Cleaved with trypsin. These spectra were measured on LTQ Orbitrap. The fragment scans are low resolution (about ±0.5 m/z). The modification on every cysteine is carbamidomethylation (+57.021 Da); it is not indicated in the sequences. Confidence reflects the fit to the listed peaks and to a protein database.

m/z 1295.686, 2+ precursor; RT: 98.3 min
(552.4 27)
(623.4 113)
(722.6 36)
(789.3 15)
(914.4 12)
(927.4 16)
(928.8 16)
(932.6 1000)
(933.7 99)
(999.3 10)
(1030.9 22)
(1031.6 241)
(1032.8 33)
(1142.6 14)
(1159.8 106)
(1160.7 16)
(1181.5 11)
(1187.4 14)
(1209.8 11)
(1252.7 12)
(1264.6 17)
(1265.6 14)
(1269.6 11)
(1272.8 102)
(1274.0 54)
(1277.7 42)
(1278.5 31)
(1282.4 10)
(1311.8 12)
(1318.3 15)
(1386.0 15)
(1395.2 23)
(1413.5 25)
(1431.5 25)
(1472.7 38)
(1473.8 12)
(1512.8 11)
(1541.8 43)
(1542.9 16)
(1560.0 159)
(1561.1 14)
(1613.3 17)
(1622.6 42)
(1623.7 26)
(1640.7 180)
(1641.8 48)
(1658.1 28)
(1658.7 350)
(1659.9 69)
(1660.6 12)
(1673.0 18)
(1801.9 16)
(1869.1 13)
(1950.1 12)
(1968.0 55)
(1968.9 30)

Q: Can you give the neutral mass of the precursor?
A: Result 2589.357 Da; calc: (m/z − 1.00728) × 2.

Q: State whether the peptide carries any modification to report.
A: Yes. Modification list: a heavy SILAC label on R24.

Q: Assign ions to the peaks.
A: y5 at 552.4; y6 at 623.4; y7 at 722.6; y9 at 932.6; y9 isotope at 933.7; y10 or b9 at 1031.6; y11 at 1159.8; y11 isotope at 1160.7; y12 at 1272.8; b13-H2O at 1413.5; b13 at 1431.5; y14 at 1472.7; y14 isotope at 1473.8; y15 at 1560.0; y15 isotope at 1561.1; b15-H2O at 1640.7; b15 at 1658.7; b15 isotope at 1659.9; b18 at 1968.0; b18 isotope at 1968.9

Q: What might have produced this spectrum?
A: TSIEDQDELSSLLQVPLVAGTVNR[Label:13C(6)]
Estimated probability: 99%

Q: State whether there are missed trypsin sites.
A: None.

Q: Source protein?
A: Eukaryotic translation initiation factor 6 (Eif6, O55135), residues 165 to 188.

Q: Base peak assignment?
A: Ion: y9. m/z: 932.6. Corresponds to the last 9 residues (PLVAGTVNR), charge 1+.